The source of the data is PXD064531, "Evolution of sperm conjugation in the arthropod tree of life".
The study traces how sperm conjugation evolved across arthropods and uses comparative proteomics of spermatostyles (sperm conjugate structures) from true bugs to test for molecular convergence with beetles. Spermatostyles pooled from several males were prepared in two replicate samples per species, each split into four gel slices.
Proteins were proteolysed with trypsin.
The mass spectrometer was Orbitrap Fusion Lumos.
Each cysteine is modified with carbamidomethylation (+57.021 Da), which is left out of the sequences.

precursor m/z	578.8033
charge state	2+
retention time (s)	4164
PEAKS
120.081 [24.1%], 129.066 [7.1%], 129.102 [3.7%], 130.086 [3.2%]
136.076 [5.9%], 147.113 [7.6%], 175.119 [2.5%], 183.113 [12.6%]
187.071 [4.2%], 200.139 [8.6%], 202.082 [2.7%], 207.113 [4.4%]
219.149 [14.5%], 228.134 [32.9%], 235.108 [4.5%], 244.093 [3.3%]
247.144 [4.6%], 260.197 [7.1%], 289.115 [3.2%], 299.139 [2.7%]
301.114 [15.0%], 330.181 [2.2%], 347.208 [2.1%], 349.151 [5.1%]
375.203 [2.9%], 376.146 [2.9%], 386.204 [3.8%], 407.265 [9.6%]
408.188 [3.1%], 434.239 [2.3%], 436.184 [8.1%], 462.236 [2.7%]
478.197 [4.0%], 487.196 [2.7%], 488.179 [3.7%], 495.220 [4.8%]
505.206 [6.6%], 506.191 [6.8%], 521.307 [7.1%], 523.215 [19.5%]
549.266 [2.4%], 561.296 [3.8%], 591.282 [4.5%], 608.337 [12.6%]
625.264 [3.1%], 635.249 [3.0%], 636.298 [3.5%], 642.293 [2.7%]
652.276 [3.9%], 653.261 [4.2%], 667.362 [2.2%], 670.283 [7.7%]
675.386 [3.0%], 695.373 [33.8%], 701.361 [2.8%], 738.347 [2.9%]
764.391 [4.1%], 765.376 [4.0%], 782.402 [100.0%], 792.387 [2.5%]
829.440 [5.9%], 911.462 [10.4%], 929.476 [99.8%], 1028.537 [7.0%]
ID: GAVFSSSNFIK
ID confidence: confident, 98%
Molecular formula: C53H81N13O16; Bonds covered: 9 of 10; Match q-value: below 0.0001; Residues whose order the peaks leave open: G1-A2
Interpreted peaks: y1 +K (147.113), y2 +I (260.197), y3 +F (407.265), y4 +N (521.307), y5 +S (608.337), y6 +S (695.373), y7 +S (782.402), y8 +F (929.476), y9 +V (1028.537), b2 +GA (129.066), b3 +V (228.134), b4 +F (375.203), b5 +S (462.236), b6 +S (549.266), b7 +S (636.298), y1-H2O (129.102), y1-NH3 (130.086), y7-H2O (764.391), y7-NH3 (765.376), y8-H2O (911.462), a3 (200.139), a4 (347.208), a5 (434.239), int(SN) (202.082), int(FS-CO) (207.113), int(VF-CO) (219.149), int(FS) (235.108), int(VF) (247.144), int(SSN) (289.115), int(SNF) (349.151), int(SSSN) (376.146), int(SSNF) (436.184), imm. F (120.081)